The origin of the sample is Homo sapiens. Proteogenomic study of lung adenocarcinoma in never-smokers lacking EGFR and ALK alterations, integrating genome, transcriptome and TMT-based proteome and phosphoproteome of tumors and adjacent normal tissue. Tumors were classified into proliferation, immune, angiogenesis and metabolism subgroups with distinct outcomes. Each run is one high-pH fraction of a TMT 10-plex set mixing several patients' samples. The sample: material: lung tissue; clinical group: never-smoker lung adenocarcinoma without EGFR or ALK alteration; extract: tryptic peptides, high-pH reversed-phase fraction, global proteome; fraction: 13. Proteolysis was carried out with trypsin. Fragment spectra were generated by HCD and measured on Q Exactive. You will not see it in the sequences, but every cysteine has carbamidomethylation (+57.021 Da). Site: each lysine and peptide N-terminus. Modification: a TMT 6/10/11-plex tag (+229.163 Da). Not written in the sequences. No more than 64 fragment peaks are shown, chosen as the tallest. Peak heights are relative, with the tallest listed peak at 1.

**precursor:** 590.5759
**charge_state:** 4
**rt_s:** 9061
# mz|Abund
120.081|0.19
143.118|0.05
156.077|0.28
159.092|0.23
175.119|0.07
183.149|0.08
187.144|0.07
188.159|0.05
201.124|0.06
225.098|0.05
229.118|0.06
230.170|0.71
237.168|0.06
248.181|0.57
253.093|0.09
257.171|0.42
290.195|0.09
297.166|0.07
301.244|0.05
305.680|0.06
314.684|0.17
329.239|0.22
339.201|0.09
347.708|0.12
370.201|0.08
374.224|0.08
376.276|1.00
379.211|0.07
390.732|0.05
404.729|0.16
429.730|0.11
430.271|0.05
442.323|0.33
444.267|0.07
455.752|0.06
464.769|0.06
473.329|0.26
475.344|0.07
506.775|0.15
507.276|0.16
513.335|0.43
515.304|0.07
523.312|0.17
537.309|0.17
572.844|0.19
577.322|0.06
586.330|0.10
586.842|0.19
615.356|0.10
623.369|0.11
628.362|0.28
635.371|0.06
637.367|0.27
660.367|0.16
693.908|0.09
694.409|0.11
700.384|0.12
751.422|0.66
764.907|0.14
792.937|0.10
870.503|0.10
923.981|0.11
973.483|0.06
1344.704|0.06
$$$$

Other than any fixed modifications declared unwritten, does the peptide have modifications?
No, none.

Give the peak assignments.
y1 +K 376.276, y2 +H 513.335, y2(2+) 257.171, y3 +D 628.362, y3(2+) 314.684, y5(2+) +TE 429.730, y6 +D 973.483, b2 +GS 374.224, b4(2+) +FR 339.201, b6(2+) +PI 444.267, b7(2+) +W 537.309, b8(2+) +V 586.842, b9(2+) +T 637.367, b10(2+) +L 693.908, b11(2+) +D 751.422, b14(2+) +TED 923.981, y3-H2O(2+) 305.680, y4-H2O(2+) 370.201, b4-NH3 660.367, b6-NH3 870.503, b12-H2O(2+) 792.937, internal VT 201.124, internal DH-CO 225.098, internal LD 229.118, internal DH 253.093, immonium F 120.081, immonium W 159.092, tag ion 230.170, b10(2+) 13C 694.409

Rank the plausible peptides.
1. GSFRPIWVTLDTEDHK 0.99

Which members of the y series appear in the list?
y1, y2, y3, y5 and y6.

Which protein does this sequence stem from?
Cell migration-inducing and hyaluronan-binding protein (CEMIP, Q8WUJ3), residues 1329 to 1344.